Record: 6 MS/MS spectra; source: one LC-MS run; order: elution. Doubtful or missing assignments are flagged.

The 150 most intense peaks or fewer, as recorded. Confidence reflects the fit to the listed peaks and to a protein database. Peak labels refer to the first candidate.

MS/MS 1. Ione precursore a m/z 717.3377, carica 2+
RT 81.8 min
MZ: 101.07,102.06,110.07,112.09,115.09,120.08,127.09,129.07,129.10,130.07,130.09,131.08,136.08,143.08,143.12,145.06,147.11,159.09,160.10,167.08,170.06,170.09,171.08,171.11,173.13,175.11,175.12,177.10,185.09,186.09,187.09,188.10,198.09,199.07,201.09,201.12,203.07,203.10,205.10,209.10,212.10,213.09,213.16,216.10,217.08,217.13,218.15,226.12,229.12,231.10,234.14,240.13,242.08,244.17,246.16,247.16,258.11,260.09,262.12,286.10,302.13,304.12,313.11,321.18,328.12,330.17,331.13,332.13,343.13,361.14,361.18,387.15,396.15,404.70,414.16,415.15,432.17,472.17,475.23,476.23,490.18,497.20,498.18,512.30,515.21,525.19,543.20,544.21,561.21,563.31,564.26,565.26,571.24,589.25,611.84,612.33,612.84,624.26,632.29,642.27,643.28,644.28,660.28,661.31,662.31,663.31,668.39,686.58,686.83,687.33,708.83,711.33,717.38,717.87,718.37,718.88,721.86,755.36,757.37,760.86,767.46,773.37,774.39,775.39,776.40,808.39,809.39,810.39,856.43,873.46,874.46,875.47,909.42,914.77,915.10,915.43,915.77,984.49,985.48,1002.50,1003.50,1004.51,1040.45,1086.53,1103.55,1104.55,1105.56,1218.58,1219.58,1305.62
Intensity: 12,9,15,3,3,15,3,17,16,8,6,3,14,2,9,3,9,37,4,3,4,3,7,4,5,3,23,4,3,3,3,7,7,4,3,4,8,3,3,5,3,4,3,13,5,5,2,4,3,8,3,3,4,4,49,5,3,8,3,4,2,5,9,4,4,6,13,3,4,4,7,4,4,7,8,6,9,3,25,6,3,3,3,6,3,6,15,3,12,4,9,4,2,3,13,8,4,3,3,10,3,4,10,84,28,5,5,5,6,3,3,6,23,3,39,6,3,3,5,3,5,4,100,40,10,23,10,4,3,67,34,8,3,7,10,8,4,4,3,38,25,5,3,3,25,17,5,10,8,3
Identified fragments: nothing assigned
Rank 1: unidentified
Measured neutral mass: 1432.661 Da

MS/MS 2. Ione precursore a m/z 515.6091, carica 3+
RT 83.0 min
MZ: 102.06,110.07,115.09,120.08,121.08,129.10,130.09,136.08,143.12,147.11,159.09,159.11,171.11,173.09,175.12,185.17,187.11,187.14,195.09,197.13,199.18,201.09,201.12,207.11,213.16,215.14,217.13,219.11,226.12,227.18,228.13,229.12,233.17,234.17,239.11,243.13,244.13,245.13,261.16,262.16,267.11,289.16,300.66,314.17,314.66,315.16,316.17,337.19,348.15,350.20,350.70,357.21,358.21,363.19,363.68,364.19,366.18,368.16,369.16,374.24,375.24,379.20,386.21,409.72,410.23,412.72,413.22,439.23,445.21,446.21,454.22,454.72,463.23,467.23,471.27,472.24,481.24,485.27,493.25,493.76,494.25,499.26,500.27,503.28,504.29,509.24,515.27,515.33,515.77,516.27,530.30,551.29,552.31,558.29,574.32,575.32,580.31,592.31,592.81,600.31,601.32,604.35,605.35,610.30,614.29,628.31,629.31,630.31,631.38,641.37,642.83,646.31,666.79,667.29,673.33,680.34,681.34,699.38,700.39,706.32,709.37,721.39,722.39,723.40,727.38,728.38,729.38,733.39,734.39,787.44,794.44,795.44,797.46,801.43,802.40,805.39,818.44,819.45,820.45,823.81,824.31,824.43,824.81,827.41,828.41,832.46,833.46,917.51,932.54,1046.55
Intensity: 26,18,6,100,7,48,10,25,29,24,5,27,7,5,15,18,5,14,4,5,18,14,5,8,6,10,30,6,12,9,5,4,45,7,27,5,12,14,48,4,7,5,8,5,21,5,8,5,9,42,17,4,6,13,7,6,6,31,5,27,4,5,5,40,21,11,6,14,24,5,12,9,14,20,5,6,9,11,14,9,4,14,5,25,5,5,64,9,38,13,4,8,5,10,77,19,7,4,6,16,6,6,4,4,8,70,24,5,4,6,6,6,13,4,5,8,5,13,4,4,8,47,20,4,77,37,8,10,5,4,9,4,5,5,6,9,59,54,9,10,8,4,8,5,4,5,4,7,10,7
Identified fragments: nothing assigned
Rank 1: none found
Measured neutral mass: 1543.805 Da

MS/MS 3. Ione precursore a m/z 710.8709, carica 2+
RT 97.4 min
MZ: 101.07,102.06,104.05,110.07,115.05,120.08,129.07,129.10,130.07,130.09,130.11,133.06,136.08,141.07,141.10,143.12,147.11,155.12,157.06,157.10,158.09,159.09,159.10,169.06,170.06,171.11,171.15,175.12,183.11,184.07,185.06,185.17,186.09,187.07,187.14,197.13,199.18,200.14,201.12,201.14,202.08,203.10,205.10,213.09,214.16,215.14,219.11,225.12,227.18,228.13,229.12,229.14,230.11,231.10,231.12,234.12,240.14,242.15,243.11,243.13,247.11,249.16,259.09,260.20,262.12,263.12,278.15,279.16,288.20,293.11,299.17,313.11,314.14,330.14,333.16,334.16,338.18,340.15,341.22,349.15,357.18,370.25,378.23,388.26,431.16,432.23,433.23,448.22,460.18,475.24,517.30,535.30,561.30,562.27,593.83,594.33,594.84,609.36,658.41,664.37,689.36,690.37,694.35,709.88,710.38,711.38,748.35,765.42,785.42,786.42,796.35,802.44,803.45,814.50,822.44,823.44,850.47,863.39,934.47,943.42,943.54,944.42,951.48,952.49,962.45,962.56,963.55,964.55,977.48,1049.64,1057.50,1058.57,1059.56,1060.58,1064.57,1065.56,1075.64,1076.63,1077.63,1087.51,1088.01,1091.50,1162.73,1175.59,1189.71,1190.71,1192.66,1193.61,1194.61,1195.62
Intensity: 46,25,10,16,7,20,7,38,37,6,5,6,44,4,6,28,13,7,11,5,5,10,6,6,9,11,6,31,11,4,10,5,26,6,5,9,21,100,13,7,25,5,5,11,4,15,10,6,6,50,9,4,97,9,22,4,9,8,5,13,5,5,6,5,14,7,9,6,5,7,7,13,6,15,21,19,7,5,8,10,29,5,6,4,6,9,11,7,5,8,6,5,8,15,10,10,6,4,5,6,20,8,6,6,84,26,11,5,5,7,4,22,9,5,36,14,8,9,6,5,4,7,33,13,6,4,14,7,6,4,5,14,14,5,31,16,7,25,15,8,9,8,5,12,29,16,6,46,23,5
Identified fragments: nothing assigned
Rank 1: none found
Measured neutral mass: 1419.727 Da

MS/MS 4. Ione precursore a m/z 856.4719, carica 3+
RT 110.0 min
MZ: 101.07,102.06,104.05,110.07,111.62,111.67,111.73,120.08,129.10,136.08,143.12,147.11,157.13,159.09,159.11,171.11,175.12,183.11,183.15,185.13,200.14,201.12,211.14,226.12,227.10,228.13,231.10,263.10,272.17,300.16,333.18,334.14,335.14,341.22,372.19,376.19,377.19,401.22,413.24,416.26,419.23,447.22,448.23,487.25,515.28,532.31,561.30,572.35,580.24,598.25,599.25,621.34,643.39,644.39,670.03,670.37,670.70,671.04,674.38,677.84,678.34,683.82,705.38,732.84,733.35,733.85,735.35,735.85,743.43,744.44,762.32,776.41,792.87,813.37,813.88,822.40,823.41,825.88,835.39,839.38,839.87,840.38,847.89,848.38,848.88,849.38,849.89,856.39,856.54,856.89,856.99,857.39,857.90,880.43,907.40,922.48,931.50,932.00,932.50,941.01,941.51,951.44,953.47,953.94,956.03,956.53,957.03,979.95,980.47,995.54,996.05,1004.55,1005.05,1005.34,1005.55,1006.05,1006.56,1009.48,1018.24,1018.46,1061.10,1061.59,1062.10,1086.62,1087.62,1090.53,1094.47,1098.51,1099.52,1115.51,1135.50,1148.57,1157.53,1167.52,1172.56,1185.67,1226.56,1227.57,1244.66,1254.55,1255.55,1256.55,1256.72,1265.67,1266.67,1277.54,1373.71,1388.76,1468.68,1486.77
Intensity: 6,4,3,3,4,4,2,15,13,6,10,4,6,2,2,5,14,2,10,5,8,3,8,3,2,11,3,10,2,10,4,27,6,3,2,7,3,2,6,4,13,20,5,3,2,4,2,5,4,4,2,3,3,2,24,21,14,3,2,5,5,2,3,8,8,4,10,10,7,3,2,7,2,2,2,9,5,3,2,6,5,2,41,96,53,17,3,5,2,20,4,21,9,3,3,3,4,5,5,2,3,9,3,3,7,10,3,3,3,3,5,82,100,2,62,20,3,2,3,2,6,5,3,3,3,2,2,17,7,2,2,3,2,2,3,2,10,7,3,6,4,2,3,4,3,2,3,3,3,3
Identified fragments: nothing assigned
Rank 1: not identified
Measured neutral mass: 2566.394 Da

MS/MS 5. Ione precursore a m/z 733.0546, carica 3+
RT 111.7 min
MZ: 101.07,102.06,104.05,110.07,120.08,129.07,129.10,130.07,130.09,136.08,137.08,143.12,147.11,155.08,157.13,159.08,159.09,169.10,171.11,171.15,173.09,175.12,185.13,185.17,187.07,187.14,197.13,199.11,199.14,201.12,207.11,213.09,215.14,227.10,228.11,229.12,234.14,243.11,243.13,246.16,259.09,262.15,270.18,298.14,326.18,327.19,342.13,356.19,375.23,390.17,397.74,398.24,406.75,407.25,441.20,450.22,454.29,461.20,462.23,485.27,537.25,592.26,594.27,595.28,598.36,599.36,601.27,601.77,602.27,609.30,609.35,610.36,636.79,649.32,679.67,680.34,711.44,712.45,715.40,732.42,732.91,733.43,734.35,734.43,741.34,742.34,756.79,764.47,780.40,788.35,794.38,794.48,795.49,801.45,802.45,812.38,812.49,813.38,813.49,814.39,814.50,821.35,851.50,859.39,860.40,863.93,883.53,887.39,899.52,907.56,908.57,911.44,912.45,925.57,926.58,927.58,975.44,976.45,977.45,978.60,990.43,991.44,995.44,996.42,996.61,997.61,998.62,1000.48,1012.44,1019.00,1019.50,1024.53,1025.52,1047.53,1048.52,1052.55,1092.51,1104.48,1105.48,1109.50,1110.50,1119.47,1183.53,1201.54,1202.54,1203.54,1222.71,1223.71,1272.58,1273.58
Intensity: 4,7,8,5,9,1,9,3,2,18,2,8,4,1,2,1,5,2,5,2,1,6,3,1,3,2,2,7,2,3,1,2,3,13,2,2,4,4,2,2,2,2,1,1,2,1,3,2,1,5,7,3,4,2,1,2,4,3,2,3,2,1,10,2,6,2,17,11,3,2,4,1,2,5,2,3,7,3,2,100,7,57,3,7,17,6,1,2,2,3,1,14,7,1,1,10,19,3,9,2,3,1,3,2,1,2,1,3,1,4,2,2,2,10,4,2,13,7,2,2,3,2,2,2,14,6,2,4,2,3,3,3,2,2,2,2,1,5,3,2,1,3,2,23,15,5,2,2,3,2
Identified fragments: 147.11 [y1 +K], 234.14 [y2 +S], 450.22 [y4 +SE], 537.25 [y5 +S], 594.27 [y6 +G], 741.34 [y7 +F], 812.38 [y8 +A], 975.44 [y9 +Y], 1104.48 [y10 +E], 1201.54 [y11 +P], 601.27 [y11++], 1272.58 [y12 +A], 636.79 [y12++], 485.27 [b5], 598.36 [b6 +L], 711.44 [b7 +L], 812.49 [b8 +T], 406.75 [b8++], 925.57 [b9 +I], 996.61 [b10 +A], 1222.71 [b12 +PE], 129.10 [y1-H2O], 130.09 [y1-NH3], 173.09 [y3-H2O++], 1183.53 [y11-H2O], 592.26 [y11-H2O++], 199.11 [b4-NH3++], 794.48 [b8-H2O], 397.74 [b8-H2O++], 907.56 [b9-H2O], 454.29 [b9-H2O++], 978.60 [b10-H2O], 157.13 [int AL-CO], 169.10 [int AP], 185.13 [int AL], 187.14 [int LT-CO], 197.13 [int LT-H2O], 215.14 [int LT], 227.10 [int PE], 298.14 [int APE], 390.17 [int PEY], 461.20 [int APEY], 102.06 [imm. E], 120.08 [imm. F], 136.08 [imm. Y], 137.08 [imm. Y 13C], 228.11 [int PE 13C], 398.24 [b8-H2O++ 13C], 407.25 [b8++ 13C], 595.28 [y6 13C], 599.36 [b6 13C], 601.77 [y11++ 13C], 602.27 [y11++ 13C2], 712.45 [b7 13C], 742.34 [y7 13C], 795.49 [b8-H2O 13C], 813.38 [y8 13C], 813.49 [b8 13C], 814.39 [y8 13C2], 814.50 [b8 13C2], 908.57 [b9-H2O 13C], 926.58 [b9 13C], 927.58 [b9 13C2], 976.45 [y9 13C], 977.45 [y9 13C2], 997.61 [b10 13C], 998.62 [b10 13C2], 1105.48 [y10 13C], 1202.54 [y11 13C], 1203.54 [y11 13C2], 1223.71 [b12 13C], 1273.58 [y12 13C]
Rank 1: K(me)GE(me)AALLTIAPEYAFGSSESK
Match probability: 85%
Bond coverage: 15 of 20
Measured neutral mass: 2196.142 Da
Stretches of unproven order: K1-A5, S18-E19

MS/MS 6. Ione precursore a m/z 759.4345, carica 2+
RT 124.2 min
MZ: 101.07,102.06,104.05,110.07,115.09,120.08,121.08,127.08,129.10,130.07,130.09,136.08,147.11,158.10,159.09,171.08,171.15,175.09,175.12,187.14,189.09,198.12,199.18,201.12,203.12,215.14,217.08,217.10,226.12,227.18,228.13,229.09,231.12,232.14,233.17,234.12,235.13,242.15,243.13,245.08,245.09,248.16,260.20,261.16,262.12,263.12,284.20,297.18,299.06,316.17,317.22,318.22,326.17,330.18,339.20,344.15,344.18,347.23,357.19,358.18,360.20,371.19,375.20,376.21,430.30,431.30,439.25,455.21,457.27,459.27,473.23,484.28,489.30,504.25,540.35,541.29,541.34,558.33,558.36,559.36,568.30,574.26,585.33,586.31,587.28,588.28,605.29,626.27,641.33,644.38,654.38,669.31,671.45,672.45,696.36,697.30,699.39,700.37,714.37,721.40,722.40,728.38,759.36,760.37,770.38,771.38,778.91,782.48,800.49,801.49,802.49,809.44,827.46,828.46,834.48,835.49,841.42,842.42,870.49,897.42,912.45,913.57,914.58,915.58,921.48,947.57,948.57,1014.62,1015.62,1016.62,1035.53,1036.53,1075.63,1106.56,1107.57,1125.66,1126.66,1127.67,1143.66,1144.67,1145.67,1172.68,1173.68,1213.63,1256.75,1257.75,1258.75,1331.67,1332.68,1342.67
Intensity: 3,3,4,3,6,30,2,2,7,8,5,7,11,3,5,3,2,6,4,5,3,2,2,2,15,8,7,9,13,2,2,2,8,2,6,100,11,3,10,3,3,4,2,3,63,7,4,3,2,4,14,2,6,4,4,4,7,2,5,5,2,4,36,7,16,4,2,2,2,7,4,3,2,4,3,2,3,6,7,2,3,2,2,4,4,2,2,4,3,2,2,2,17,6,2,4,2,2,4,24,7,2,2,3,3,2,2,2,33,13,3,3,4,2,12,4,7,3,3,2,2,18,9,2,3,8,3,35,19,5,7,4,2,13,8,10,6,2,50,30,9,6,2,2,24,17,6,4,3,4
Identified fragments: nothing assigned
Rank 1: unknown
Measured neutral mass: 1516.854 Da

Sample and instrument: The study examines protein phosphorylation changes in conditioned seeds of the root parasitic weed branched broomrape during early germination induced by the synthetic strigolactone analog rac-GR24. Conditioned seeds were treated with GR24 or water for 30 min and 6 h, and peptides before and after phosphopeptide enrichment were profiled. Only one run is deposited here. Sample details: organism: Phelipanche ramosa; material: seeds. Proteolysis was carried out with trypsin. The measurements used Orbitrap Exploris 240 as the mass spectrometer and HCD for fragmentation.